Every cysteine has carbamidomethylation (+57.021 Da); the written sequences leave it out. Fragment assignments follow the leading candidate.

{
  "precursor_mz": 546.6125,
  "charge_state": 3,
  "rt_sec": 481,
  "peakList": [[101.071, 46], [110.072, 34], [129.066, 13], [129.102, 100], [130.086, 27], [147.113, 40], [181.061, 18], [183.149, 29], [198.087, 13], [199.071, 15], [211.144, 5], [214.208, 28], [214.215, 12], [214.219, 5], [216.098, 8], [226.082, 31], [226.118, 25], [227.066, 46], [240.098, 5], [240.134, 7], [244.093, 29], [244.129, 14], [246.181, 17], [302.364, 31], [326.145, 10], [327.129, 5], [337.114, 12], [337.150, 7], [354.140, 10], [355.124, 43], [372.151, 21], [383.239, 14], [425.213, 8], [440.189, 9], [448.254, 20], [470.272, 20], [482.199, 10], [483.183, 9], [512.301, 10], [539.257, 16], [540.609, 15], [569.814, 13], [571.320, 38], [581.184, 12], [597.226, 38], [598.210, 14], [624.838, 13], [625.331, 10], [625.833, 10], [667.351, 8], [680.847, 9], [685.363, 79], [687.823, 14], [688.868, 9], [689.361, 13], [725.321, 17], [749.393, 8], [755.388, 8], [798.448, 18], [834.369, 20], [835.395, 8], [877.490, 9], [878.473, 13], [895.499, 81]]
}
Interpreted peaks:
- y1 +K, 147.113
- y2 +V, 246.181
- y3 +H, 383.239
- y4 +S, 470.272
- y5 +T, 571.320
- y6 +N, 685.363
- y7 +I, 798.448
- y8 +P, 895.499
- y8^2, 448.254
- y9^2 +K, 512.301
- y10^2 +D, 569.814
- y13^2 +DQQ, 755.388
- b2 +QD, 244.093
- b3 +Q, 372.151
- y1-H2O, 129.102
- y1-NH3, 130.086
- y6-H2O, 667.351
- y8-H2O, 877.490
- y8-NH3, 878.473
- y11-H2O^2, 624.838
- y11-NH3^2, 625.331
- y12-H2O^2, 688.868
- y12-NH3^2, 689.361
- b2-H2O, 226.082
- b2-NH3, 227.066
- b3-H2O, 354.140
- b3-NH3, 355.124
- b4-H2O, 482.199
- b4-NH3, 483.183
- b5-H2O, 597.226
- b5-NH3, 598.210
- b6-H2O, 725.321
- b12-H2O^2, 687.823
- a1, 101.071
- a2, 216.098
- precursor-H2O^3, 540.609
- int(PI-CO), 183.149
- int(PI), 211.144
- int(DK), 244.129
- int(TSH), 326.145
- int(TSHV), 425.213
- int(NTSH), 440.189
- imm(H), 110.072
- y11-NH3^2+i, 625.833
Interpretation: QDQQDKPINTSHVK, near certain, 99%
Chemical formula: C68H112N22O25 | Theoretical neutral mass: 1636.8169 Da | Precursor error: -0.7 ppm | Intensity explained: 79% | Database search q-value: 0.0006

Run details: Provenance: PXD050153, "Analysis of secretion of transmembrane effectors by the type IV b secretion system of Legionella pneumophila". In terms of species, the sample is from Legionella pneumophila. Protease: trypsin. Instrument: Q Exactive; fragmentation: HCD.